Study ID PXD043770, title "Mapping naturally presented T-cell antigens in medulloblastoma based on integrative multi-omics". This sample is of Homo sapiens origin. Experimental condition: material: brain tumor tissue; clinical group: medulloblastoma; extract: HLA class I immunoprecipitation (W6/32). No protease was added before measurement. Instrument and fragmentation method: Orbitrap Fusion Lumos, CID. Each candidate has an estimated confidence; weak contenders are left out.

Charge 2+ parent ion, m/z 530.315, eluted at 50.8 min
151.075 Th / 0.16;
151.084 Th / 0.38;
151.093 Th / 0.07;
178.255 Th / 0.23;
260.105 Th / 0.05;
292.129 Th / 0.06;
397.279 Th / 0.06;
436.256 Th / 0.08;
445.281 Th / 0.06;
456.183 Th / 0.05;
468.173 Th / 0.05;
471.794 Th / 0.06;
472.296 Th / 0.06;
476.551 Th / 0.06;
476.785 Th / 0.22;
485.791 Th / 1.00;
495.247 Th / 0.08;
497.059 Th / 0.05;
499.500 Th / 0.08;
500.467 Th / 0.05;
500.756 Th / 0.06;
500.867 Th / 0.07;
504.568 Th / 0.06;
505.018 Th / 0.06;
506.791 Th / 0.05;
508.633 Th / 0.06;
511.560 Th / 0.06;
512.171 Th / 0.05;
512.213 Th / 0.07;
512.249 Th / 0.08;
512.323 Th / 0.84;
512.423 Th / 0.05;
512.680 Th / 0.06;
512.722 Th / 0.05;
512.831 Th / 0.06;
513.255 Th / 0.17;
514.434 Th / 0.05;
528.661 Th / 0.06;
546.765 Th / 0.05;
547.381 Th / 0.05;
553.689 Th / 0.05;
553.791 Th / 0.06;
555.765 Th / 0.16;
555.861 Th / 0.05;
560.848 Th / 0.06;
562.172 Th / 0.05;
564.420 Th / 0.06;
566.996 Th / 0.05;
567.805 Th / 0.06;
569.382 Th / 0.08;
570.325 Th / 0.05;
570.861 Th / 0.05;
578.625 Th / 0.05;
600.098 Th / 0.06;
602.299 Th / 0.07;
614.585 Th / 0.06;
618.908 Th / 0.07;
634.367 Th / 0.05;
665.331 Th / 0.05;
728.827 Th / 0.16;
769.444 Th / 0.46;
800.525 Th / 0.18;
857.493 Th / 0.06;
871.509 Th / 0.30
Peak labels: 800.525 [y8+]; 260.105 [b2+]; 871.509 [b8+]; 436.256 [b8++]; 485.791 [b9++]; 476.785 [b9-H2O++]; 397.279 [VLLA internal]
Top candidate: MQSKVLLAVA - fairly high, 85%
Modifications: none | Molecular formula: C47H86N12O13S | Calculated monoisotopic mass: 1058.6158 Da | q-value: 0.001 | Protein's organism: Homo sapiens | Observed mass: 1058.615 Da | Residues the ladder does not order: M1-Q2, S3-A8